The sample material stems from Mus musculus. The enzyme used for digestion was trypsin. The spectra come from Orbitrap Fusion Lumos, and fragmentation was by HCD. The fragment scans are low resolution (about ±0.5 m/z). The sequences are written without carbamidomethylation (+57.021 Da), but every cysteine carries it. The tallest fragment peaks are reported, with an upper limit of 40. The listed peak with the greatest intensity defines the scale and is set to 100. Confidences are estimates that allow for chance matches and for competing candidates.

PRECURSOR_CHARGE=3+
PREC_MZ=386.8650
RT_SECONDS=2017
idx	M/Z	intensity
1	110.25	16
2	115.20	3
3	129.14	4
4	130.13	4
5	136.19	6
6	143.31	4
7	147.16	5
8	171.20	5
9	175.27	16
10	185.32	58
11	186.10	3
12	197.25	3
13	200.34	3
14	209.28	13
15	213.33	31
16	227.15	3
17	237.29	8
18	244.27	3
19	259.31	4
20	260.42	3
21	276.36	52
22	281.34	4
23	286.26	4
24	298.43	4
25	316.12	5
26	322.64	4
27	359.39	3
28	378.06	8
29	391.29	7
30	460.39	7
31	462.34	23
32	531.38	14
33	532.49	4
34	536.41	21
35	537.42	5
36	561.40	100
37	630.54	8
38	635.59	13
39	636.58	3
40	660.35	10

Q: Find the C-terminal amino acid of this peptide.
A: Residue: lysine (K).

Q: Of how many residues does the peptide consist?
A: Residue count: 10.

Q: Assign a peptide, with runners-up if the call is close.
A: SPHEGYEVLK, 95%

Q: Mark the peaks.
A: 110.25: immonium H; 129.14: y1-H2O; 130.13: y1-NH3; 136.19: immonium Y; 147.16: y1; 185.32: b2; 359.39: y3; 536.41: y9^2

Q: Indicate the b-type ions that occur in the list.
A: b2.

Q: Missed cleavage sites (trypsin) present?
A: Missed cleavages: none.

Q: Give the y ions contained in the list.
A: y1, y3 and y9.